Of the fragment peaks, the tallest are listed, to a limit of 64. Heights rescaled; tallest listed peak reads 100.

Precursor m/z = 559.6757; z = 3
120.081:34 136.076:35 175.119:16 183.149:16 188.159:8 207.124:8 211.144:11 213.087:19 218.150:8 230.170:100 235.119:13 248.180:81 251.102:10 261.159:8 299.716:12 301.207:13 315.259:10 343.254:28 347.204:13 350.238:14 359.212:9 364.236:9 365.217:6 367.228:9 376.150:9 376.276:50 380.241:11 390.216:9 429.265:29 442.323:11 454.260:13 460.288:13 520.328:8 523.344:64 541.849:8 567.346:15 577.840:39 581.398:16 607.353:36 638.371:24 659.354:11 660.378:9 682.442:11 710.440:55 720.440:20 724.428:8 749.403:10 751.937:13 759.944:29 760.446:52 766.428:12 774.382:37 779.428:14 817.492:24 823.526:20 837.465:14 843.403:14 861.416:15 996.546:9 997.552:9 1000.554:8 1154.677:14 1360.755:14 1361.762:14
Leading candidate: [+229.1629]-LVREIAQDFK[+229.1629]
Probability correct: 99%
Could also be: none
Chemical formula: C71[13C]8H131N17[15N]2O20 | Calculated mass: 1676.0027 Da | Precursor error: +1.5 ppm | Bonds covered: 9 of 9 | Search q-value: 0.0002 | Measured neutral mass: 1676.005 Da | Stretches of unproven order: none
Peak assignments:
376.28 y1
523.34 y2
638.37 y3
766.43 y4
837.47 y5
343.25 b1
442.32 b2
299.72 b3^2
364.24 b4^2
520.33 b7^2
1154.68 b8
577.84 b8^2
749.40 y4-17
581.40 b3-17
710.44 b4-17
823.53 b5-17
315.26 a1
120.08 imm F
230.17 cleaved tag

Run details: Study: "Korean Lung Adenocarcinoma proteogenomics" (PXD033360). In terms of species, the sample is from Homo sapiens. Conditions of this sample: material: lung tissue; clinical group: never-smoker lung adenocarcinoma without EGFR or ALK alteration; extract: tryptic peptides, high-pH reversed-phase fraction, global proteome; fraction: 10. Cleavage enzyme: trypsin. The spectra come from Q Exactive, and fragmentation was by HCD.